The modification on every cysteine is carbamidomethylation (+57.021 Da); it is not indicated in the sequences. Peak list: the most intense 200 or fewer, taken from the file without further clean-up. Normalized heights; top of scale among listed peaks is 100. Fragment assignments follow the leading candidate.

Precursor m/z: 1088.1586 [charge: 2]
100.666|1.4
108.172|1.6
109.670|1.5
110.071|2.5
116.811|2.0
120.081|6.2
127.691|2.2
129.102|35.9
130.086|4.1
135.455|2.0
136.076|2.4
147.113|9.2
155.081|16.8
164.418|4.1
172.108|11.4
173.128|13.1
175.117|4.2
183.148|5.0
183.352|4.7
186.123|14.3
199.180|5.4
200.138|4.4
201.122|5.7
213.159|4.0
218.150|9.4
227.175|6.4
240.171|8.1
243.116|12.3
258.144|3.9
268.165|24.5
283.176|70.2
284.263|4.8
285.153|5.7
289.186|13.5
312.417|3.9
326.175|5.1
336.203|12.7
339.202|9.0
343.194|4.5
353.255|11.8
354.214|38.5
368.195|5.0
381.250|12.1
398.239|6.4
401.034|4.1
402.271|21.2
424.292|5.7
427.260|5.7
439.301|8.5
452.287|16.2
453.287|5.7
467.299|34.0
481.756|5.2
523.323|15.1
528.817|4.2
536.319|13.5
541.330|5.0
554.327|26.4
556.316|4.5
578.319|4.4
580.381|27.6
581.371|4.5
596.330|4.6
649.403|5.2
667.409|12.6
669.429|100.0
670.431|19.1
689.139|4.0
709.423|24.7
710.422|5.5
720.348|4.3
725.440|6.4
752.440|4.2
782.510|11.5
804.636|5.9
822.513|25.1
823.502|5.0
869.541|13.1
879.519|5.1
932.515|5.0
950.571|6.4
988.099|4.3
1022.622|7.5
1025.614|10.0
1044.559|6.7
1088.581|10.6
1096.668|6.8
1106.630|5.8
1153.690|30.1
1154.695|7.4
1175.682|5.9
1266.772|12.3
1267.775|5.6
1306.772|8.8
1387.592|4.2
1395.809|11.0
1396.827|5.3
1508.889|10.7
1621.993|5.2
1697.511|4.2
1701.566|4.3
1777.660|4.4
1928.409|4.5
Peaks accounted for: 129.102 (y1-18); 130.086 (y1-17); 147.113 (y1); 173.128 (a2); 200.138 (y2-18); 201.122 (b2); 218.150 (y2); 268.165 (int(LPG)); 283.176 (int(PGK)); 285.153 (int(GAGV)); 289.186 (y3); 354.214 (int(PGKA)); 381.250 (int(LPGI)); 402.271 (y4); 452.287 (int(PGILA)); 453.287 (int(PGILA) M+1); 467.299 (int(PGKAI)); 523.323 (int(PGILAA)); 536.319 (b6-18); 554.327 (b6); 580.381 (int(PGKAIL)); 649.403 (b7-18); 667.409 (b7); 669.429 (y7); 670.431 (y7 M+1); 782.510 (y8); 869.541 (y9); 988.099 (y21^2); 1022.622 (b10); 1096.668 (y12); 1153.690 (y13); 1154.695 (y13 M+1); 1266.772 (y14); 1267.775 (y14 M+1); 1306.772 (b14); 1395.809 (y15); 1508.889 (y16); 1621.993 (y17)
Suggested sequence: SLPGKAILEIGAGVSLPGILAAK (prob. 0.99)
Mods: none | Intensity explained: 62% | Backbone bonds with an ion: 14 of 22 | Measured neutral mass: 2174.303 Da

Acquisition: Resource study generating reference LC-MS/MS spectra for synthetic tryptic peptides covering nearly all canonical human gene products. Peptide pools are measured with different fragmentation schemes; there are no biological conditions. Conditions of this sample: run type: standard. Frag. method: HCD. The sample consists of synthetic peptides.